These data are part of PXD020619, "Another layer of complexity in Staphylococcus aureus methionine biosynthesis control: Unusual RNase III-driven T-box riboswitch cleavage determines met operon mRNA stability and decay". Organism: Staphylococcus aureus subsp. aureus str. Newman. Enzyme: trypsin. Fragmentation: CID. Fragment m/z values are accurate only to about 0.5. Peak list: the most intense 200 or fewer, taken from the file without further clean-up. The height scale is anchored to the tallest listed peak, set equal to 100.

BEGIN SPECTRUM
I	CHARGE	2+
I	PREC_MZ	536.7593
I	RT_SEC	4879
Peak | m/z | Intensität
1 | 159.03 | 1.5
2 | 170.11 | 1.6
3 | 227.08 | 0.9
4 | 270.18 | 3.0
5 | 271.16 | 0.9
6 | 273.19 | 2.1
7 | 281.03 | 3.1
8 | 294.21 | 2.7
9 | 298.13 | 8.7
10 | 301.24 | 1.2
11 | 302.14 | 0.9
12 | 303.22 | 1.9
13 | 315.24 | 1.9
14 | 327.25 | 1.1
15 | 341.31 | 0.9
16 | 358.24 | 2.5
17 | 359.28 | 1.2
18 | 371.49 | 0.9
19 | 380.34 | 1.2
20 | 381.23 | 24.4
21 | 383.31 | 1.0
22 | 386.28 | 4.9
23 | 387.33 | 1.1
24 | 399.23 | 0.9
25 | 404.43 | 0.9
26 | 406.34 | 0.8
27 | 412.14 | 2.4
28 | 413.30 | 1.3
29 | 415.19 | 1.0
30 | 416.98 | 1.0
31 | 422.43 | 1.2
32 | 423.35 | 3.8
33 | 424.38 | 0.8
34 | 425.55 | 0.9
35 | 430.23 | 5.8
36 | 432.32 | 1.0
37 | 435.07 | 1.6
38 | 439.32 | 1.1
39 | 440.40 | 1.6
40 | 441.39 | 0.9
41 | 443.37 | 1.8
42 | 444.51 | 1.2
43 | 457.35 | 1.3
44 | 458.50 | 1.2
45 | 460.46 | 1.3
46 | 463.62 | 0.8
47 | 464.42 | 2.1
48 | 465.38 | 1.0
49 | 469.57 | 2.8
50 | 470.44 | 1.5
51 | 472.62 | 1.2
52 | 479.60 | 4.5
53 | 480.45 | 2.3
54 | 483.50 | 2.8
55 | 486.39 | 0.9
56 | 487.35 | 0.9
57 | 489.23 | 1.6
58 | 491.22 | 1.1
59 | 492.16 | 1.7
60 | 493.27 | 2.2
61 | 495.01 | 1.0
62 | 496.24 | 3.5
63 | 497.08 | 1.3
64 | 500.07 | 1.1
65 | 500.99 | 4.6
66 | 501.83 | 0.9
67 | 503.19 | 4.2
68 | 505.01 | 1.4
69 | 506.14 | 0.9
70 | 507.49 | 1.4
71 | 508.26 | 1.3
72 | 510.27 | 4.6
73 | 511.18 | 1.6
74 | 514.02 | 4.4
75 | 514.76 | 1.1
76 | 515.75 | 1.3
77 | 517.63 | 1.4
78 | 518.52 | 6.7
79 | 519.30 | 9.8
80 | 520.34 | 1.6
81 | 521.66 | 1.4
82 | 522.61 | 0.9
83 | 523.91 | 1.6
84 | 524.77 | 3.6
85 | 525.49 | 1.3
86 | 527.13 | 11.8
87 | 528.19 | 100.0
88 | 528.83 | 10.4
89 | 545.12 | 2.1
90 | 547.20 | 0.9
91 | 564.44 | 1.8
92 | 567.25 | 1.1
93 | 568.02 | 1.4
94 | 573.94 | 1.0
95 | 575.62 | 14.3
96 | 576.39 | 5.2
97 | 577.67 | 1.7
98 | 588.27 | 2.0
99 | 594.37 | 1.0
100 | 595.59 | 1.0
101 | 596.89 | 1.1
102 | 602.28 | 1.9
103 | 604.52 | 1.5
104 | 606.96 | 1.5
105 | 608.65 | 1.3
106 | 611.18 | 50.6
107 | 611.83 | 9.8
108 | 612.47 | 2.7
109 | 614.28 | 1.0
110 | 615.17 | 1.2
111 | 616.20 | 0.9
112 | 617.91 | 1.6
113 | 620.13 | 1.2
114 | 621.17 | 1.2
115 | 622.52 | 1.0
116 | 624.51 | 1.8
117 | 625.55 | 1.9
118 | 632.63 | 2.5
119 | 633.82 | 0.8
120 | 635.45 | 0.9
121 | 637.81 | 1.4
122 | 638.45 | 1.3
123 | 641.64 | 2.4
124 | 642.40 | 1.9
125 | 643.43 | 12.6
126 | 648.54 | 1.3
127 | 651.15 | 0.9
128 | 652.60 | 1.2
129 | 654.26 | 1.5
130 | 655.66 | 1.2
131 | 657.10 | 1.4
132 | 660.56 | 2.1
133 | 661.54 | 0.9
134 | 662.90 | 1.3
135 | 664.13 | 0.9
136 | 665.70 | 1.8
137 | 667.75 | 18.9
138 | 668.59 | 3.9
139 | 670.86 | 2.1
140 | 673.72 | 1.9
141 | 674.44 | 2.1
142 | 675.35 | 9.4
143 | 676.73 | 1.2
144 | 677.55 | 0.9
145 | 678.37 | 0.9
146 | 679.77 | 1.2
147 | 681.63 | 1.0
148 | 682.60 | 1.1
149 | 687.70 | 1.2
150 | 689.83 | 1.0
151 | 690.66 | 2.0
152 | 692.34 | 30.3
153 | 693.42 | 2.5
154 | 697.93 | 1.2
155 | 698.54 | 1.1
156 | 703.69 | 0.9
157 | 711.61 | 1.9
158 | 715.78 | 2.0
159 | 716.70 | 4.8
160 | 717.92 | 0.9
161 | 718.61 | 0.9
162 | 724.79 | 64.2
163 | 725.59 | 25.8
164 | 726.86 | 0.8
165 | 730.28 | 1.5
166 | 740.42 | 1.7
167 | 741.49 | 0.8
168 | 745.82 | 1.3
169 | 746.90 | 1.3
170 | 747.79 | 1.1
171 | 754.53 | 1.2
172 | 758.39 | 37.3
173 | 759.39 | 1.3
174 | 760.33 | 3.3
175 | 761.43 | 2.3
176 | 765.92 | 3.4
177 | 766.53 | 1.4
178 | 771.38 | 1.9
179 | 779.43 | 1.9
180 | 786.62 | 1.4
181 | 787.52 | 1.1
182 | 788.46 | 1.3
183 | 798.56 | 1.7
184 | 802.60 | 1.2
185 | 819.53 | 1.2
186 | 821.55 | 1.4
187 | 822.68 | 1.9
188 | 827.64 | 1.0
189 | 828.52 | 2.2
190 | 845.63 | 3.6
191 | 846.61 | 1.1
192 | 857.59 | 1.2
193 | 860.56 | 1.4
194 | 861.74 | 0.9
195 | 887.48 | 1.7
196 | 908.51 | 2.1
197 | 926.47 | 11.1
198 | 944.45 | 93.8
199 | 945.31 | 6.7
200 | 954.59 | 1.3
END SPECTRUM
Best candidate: KWDFDSFK
Confidence in the match: almost certain
PTMs: none
Molecular formula: C52H69N11O14
Monoisotopic mass: 1071.5025 Da
Error: +1.4 ppm
Backbone bonds with an ion: 7 of 7
Protein match: FeS assembly protein SufD (sufD, A0A0H3KFA1)
Position in protein: 52-59
Stretches of unproven order: none
Ions assigned:
y2+ 294.21
b2-NH3+ 298.13
y3+ 381.23
b3-H2O+ 412.14
b3+ 430.23
y4+ 496.24
y4+ iso1 497.08
precursor-H2O++ 528.19
y5+ 643.43
b5-NH3+ 675.35
b5+ 692.34
b5+ iso1 693.42
y6+ 758.39
y6+ iso1 759.39
b7-H2O+ 908.51
b7+ 926.47
y7+ 944.45
y7+ iso1 945.31